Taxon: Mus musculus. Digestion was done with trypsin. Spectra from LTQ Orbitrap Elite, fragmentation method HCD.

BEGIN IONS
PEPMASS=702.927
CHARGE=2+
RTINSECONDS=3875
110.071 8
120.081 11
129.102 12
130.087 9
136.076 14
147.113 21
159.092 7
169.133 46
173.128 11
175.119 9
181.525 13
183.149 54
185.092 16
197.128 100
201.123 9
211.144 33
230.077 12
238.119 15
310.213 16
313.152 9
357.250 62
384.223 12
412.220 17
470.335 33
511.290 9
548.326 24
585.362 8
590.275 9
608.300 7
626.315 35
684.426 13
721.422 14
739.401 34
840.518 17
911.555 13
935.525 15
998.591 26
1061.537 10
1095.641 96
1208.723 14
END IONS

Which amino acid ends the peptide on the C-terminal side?
Residue: lysine (K).

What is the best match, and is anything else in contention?
VPLPSAGVVDIPIK
ID confidence: confident

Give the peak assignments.
129.102 -> y1-H2O | 130.087 -> y1-NH3 | 147.113 -> y1 | 169.133 -> a2 | 183.149 -> int. PL-CO | 185.092 -> int. PS | 197.128 -> b2 | 211.144 -> int. PL | 310.213 -> b3 | 313.152 -> int. PSAG | 357.250 -> y3 | 412.220 -> int. PSAGV | 470.335 -> y4 | 511.290 -> int. PSAGVV | 548.326 -> y11++ | 585.362 -> y5 | 684.426 -> y6 | 721.422 -> b8 | 840.518 -> y8 | 911.555 -> y9 | 935.525 -> b10 | 998.591 -> y10 | 1095.641 -> y11 | 1208.723 -> y12

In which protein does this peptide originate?
Pseudouridylate synthase RPUSD4, mitochondrial (Rpusd4, Q9CWX4), residues 192 to 205.

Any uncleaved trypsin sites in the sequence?
There are none.

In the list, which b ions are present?
b2, b3, b8 and b10.

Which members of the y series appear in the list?
y1, y3, y4, y5, y6, y8, y9, y10, y11 and y12.